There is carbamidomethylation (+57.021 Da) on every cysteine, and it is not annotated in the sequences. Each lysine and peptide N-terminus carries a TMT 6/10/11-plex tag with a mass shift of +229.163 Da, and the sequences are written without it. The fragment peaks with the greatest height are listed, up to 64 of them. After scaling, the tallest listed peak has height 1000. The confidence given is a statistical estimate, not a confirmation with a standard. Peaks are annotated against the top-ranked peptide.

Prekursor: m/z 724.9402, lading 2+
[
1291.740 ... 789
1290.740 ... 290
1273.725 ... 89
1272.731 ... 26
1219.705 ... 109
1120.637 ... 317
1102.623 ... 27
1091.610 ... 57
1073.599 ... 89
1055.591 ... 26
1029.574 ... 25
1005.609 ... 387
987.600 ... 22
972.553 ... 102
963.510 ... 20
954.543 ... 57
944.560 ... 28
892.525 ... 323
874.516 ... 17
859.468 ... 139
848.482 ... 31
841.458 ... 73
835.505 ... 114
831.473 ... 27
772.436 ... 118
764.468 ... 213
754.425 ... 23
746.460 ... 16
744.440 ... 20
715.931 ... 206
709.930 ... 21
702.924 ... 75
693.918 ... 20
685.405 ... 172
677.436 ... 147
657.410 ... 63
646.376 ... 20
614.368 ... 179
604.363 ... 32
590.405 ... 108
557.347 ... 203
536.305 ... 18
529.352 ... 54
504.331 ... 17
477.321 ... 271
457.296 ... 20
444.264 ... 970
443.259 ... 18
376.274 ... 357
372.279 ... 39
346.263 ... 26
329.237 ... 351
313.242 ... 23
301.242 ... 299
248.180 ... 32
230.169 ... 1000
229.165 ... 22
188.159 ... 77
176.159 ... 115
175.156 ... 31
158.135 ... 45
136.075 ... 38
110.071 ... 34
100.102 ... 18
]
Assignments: 376.27 (y1 +K); 477.32 (y2 +T); 590.41 (y3 +L); 677.44 (y4 +S); 764.47 (y5 +S); 835.51 (y6 +A); 892.53 (y7 +G); 1005.61 (y8 +L); 1120.64 (y9 +D); 329.24 (b1 +V); 444.26 (b2 +D); 557.35 (b3 +L); 614.37 (b4 +G); 685.41 (b5 +A); 772.44 (b6 +S); 859.47 (b7 +S); 972.55 (b8 +L); 1073.60 (b9 +T); 746.46 (y5-H2O); 874.52 (y7-H2O); 987.60 (y8-H2O); 1102.62 (y9-H2O); 754.43 (b6-H2O); 841.46 (b7-H2O); 954.54 (b8-H2O); 1055.59 (b9-H2O); 301.24 (a1); 529.35 (a3); 657.41 (a5); 744.44 (a6); 831.47 (a7); 944.56 (a8); 715.93 (prec-H2O++); 230.17 (whole tag)
Match: VDLGASSLTK 0.99
Elemental formula: C58[13C]8H115N13[15N]2O20
Calculated monoisotopic mass: 1447.8652 Da
Error: +0.5 ppm
Matched intensity: 75%
Neutral mass: 1447.866 Da
Residues the ladder does not order: none

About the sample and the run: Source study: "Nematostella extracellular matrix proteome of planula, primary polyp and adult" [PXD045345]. Origin (species): Nematostella vectensis. The peptides come from proteins digested with trypsin. Mass spectrometer used: Q Exactive.